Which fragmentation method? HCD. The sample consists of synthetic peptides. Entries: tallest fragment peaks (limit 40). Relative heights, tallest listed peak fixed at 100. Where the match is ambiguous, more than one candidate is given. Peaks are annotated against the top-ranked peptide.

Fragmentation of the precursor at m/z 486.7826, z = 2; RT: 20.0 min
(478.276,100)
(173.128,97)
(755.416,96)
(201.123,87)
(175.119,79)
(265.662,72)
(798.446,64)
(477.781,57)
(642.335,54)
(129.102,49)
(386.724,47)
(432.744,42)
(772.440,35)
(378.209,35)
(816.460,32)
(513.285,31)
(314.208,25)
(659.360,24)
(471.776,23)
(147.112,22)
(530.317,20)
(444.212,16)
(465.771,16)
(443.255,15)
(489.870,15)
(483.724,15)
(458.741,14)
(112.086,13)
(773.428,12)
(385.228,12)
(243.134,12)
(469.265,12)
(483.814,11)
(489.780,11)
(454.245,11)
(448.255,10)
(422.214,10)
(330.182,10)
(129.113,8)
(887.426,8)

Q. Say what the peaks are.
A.
y1 +R 175.119
y4 +QAR 530.317
y4²⁺ 265.662
y5 +E 659.360
y5²⁺ 330.182
y6 +L 772.440
y6²⁺ 386.724
b2 +SI 201.123
b3 +L 314.208
b4 +E 443.255
b7 +QAR 798.446
y3-NH3 385.228
y4-NH3 513.285
y6-NH3 755.416
y6-NH3²⁺ 378.209
a2 173.128
parent-H2O²⁺ 477.781
LE internal 243.134
immonium R-NH3 112.086
immonium R 129.113

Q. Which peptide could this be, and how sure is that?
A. SILEQARR
Reliability: high

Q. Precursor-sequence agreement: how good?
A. Expected m/z 486.7829; deviation -0.6 ppm.

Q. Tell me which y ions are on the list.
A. y1, y4, y5 and y6.

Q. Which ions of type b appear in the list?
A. b2, b3, b4 and b7.

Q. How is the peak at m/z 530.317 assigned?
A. The ion observed at m/z 530.317 is y4. It represents the last 4 residues (QARR), charge 1+.